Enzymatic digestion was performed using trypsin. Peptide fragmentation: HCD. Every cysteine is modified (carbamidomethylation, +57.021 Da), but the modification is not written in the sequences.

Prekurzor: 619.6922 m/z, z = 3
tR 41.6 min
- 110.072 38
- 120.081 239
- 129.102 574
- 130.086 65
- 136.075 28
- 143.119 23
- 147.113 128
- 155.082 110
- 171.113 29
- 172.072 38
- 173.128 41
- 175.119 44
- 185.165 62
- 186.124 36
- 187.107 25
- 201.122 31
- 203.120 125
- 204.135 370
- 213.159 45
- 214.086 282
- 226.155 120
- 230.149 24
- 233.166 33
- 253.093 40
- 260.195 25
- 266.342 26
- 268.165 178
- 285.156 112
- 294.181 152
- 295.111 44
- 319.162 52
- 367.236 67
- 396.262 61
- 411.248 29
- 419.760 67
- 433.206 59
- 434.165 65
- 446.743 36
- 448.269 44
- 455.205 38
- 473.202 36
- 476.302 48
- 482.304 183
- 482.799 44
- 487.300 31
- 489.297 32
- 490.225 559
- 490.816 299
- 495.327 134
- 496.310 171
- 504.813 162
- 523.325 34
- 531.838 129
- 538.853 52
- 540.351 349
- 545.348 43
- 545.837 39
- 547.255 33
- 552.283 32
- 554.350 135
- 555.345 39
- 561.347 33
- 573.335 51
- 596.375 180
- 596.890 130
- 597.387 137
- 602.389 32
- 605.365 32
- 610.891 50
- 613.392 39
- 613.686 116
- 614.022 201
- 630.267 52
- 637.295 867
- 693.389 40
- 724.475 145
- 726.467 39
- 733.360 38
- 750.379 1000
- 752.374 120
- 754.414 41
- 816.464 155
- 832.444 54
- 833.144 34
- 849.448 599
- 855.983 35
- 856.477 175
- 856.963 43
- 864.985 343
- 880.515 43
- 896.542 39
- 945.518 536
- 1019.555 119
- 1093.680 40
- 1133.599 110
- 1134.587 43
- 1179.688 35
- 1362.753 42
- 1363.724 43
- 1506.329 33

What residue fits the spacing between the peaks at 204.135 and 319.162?
Taking the difference yields 115.027, in agreement with aspartate (D), residue mass 115.027.

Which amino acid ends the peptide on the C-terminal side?
Lysine, symbol K.

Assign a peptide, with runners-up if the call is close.
KPGLVTKNGLVLFGNDGK
Confidence in the match: near certain
Close rivals: none

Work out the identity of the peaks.
147.11 -> y1 +K | 204.14 -> y2 +G | 319.16 -> y3 +D | 433.21 -> y4 +N | 490.23 -> y5 +G | 637.30 -> y6 +F | 750.38 -> y7 +L | 849.45 -> y8 +V | 1019.56 -> y10 +GL | 1133.60 -> y11 +N | 1362.75 -> y13 +TK | 816.46 -> y16(2+) +GLV | 864.99 -> y17(2+) +P | 226.16 -> b2 +KP | 396.26 -> b4 +GL | 495.33 -> b5 +V | 596.38 -> b6 +T | 724.48 -> b7 +K | 419.76 -> b8(2+) +N | 448.27 -> b9(2+) +G | 504.81 -> b10(2+) +L | 554.35 -> b11(2+) +V | 610.89 -> b12(2+) +L | 855.98 -> b17(2+) | 129.10 -> y1-H2O | 130.09 -> y1-NH3 | 186.12 -> y2-H2O | 187.11 -> y2-NH3 | 473.20 -> y5-NH3 | 733.36 -> y7-NH3 | 945.52 -> y9-NH3 | 856.48 -> y17-NH3(2+) | 411.25 -> b8-NH3(2+) | 496.31 -> b10-NH3(2+) | 545.35 -> b11-H2O(2+) | 545.84 -> b11-NH3(2+) | 613.69 -> precursor-H2O(3+) | 614.02 -> precursor-NH3(3+) | 143.12 -> internal GL-CO | 155.08 -> internal PG | 171.11 -> internal GL | 172.07 -> internal NG | 173.13 -> internal VT-CO | 185.17 -> internal LV-CO | 201.12 -> internal VT | 213.16 -> internal LV | 230.15 -> internal TK | 268.17 -> internal PGL | 285.16 -> internal NGL | 367.24 -> internal PGLV | 434.17 -> internal FGND | 120.08 -> imm. F

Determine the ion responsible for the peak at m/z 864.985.
The identity of the m/z 864.985 peak is y17(2+): the last 17 residues (PGLVTKNGLVLFGNDGK), charge 2+.

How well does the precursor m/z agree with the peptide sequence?
Referenced to the computed m/z of 619.6913, the error is +1.5 ppm.